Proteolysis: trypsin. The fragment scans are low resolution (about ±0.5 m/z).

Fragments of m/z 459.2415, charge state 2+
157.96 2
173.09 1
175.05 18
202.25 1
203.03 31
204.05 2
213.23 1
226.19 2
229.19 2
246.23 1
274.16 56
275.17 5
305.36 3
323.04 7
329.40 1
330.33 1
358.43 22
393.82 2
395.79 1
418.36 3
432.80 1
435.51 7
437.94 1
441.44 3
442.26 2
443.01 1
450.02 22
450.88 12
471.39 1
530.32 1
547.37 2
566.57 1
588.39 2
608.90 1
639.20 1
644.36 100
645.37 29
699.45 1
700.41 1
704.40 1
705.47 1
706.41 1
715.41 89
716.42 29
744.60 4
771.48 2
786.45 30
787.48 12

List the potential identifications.
MAAPEISAK (confidence 99%)

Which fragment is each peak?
{"175.05": "a2", "203.03": "b2", "274.16": "b3", "305.36": "y3", "358.43": "y7(2+)", "418.36": "y4", "450.02": "precursor-H2O(2+)", "547.37": "y5", "644.36": "y6", "645.37": "y6 13C", "715.41": "y7", "716.42": "y7 13C", "771.48": "b8", "786.45": "y8", "787.48": "y8 13C"}